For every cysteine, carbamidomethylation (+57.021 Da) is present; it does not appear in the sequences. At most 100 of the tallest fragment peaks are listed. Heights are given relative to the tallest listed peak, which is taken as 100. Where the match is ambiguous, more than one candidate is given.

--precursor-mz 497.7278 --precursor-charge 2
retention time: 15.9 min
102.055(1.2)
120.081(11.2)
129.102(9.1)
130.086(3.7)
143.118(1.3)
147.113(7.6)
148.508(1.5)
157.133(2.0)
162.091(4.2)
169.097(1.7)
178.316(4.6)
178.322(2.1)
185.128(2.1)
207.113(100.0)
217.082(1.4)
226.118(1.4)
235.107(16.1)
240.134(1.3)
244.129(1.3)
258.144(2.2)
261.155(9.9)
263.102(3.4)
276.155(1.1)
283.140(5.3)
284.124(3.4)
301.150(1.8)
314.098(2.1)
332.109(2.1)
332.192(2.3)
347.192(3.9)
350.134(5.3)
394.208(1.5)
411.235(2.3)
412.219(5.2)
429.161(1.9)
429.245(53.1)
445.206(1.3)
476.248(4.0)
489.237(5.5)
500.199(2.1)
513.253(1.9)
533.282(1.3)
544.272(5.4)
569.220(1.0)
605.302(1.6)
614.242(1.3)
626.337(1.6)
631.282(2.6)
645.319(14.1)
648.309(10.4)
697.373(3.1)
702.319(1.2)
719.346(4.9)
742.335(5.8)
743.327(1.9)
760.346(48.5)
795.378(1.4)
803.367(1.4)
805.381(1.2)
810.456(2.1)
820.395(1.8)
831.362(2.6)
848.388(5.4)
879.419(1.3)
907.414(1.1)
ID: SFDTDPANK [0.99]
Chemical formula: C42H63N11O17; Calculated monoisotopic mass: 993.4403 Da; Share of listed intensity explained: 78%; Observed mass: 993.441 Da; Order not fixed by the main ion series: none
Peak labels: [(120.081, "imm F"), (129.102, "y1-H2O"), (130.086, "y1-NH3"), (147.113, "y1"), (169.097, "PA internal"), (207.113, "a2"), (217.082, "DT internal"), (235.107, "b2"), (244.129, "y2-NH3"), (261.155, "y2"), (263.102, "FD internal"), (283.140, "PAN internal"), (284.124, "DPA internal"), (314.098, "DTD-H2O internal"), (332.109, "DTD internal"), (332.192, "y3"), (350.134, "b3"), (411.235, "y4-H2O"), (412.219, "y4-NH3"), (429.161, "DTDP internal"), (429.245, "y4"), (445.206, "y8-H2O^2+"), (544.272, "y5"), (645.319, "y6"), (742.335, "y7-H2O"), (743.327, "y7-NH3"), (760.346, "y7"), (907.414, "y8")]
Probable co-eluting peptide: AIIAIHNSR/2 at m/z 497.79, with b2 185.128, y4 513.253, y5 626.337, y6 697.373, y7 810.456

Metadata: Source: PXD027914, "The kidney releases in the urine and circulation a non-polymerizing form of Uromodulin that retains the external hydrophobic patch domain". Experimental condition: organism: Homo sapiens; method: Orbitrap Fusion Lumos, trypsin digest, EThcD. The peptides result from digestion with trypsin. Acquired with HCD fragmentation.